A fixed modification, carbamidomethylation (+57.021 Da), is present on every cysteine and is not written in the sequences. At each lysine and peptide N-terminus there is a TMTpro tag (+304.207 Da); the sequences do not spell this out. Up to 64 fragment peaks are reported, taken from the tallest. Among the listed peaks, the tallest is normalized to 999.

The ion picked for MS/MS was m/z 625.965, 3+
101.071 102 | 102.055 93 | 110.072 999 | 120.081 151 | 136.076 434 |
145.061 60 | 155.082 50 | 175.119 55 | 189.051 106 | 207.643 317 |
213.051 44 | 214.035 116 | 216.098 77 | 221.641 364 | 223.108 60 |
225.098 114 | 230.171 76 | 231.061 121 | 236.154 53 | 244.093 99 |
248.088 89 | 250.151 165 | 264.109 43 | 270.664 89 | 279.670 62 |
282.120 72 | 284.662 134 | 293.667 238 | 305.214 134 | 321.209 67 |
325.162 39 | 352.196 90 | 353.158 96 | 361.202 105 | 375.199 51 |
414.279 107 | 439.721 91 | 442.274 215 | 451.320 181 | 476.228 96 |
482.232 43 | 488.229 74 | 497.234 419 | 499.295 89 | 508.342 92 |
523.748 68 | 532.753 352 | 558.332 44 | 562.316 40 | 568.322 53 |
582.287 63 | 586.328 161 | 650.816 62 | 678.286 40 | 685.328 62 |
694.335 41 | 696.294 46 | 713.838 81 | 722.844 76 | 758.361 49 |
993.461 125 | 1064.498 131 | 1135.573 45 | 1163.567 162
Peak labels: {"y2": 248.088, "b1": 442.274, "b1++": 221.641, "b2": 499.295, "b2++": 250.151, "b3": 586.328, "b3++": 293.667, "b4++": 375.199, "b5++": 439.721, "b6": 993.461, "b6++": 497.234, "b7": 1064.498, "b7++": 532.753, "b8": 1163.567, "b8++": 582.287, "b9++": 650.816, "b10++": 694.335, "b11++": 722.844, "b12++": 758.361, "y2-NH3": 231.061, "y7-NH3": 696.294, "b3-H2O": 568.322, "b3-H2O++": 284.662, "b6-H2O++": 488.229, "b7-H2O++": 523.748, "b10-H2O++": 685.328, "b11-H2O++": 713.838, "a1": 414.279, "a3": 558.332, "a8": 1135.573, "internal GS": 145.061, "internal SGA": 216.098, "internal HS": 225.098, "internal HSG-H2O": 264.109, "internal HSG": 282.120, "internal HSGA": 353.158, "Imm-E": 102.055, "Imm-H": 110.072, "Imm-Y": 136.076, "cleaved tag": 305.214}
Call: HGSYEDAVHSGALND - very high
Modifications: only the fixed ones; Share of listed intensity explained: 73%; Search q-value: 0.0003; Source protein: T-complex protein 1 subunit alpha (TCP1, P17987); Residues: 542-556

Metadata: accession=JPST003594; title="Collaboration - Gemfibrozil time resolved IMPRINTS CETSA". Derived from Homo sapiens. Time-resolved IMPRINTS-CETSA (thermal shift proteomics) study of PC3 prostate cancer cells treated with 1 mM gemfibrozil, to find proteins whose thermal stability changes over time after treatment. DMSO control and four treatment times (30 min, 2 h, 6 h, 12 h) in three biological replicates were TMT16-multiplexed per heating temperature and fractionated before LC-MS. Sample conditions: strain: PC3; fraction: 18. The proteins were cleaved with trypsin. Fragmentation was carried out by HCD, with Q Exactive as the instrument.